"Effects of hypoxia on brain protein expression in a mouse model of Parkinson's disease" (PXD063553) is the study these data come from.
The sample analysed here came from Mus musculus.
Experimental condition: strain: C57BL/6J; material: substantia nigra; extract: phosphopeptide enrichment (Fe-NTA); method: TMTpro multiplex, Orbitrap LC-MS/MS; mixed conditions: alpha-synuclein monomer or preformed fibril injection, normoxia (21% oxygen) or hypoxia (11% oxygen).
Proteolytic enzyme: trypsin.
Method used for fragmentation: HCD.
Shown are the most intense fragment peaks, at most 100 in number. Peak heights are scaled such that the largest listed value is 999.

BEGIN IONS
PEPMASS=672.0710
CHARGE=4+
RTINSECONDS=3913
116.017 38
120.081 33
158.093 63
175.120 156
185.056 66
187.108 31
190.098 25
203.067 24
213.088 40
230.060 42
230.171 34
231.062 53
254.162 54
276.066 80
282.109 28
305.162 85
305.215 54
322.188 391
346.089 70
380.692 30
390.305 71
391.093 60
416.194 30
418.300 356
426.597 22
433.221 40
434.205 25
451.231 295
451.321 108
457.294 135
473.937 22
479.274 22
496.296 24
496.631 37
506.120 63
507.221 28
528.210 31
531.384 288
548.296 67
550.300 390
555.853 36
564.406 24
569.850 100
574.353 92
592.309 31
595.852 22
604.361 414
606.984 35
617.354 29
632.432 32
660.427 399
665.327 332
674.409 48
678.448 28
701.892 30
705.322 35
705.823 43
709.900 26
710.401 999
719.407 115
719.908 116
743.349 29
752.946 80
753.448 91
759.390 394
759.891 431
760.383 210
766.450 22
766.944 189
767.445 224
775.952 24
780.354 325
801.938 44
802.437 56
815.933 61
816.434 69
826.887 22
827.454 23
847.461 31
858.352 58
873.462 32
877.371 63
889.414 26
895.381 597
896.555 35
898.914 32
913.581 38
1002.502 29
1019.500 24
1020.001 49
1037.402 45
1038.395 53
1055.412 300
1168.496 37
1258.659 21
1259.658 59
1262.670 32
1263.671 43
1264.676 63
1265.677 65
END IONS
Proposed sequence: (tmtpro)-ILEPRPQS(ph)PDLC(cam)DDDVEFR
Est. probability: 99%
Alternatives: none
Modifications: a TMTpro tag on the N-terminus, phosphorylation on S8 and carbamidomethylation on C12
Formula: C106[13C]7H179N28[15N]2O41PS
Theoretical neutral mass: 2684.2478 Da
Error: +2.6 ppm
Explained intensity: 77%
Backbone bonds with an ion: 14 of 18
Cleavage: one end was not made by the enzyme
Stretches of unproven order: P4-R5, P6-Q7, S8-D10
Annotation: y1 = 175.120, y2 = 322.188, y3 = 451.231, y4 = 550.300, y5 = 665.327, y6 = 780.354, y7 = 895.381, y8 = 1055.412, y8 2+ = 528.210, y9 = 1168.496, b1 = 418.300, b2 = 531.384, b3 = 660.427, b5 = 913.581, b5 2+ = 457.294, b7 2+ = 569.850, b10 2+ = 759.390, b11 2+ = 815.933, y1-NH3 = 158.093, y2-NH3 = 305.162, y3-H2O = 433.221, y3-NH3 = 434.205, y7-H2O = 877.371, y8-H2O = 1037.402, y8-NH3 = 1038.395, b5-NH3 = 896.555, b8-H3PO4 2+ = 604.361, b10-H3PO4 2+ = 710.401, b11-H3PO4 2+ = 766.944, b15-H3PO4 2+ = 1019.500, a1 = 390.305, a3 = 632.432, int. DD-CO = 203.067, int. PD = 213.088, int. DD = 231.062, int. PR = 254.162, int. C(cam)D = 276.066, int. DDD = 346.089, int. C(cam)DD = 391.093, int. PRPQ = 479.274, int. C(cam)DDD = 506.120, imm(F) = 120.081, whole tag = 305.215, b10 2+ isotope = 759.891, b11-H3PO4 2+ isotope = 767.445, b11 2+ isotope = 816.434, b15-H3PO4 2+ isotope = 1020.001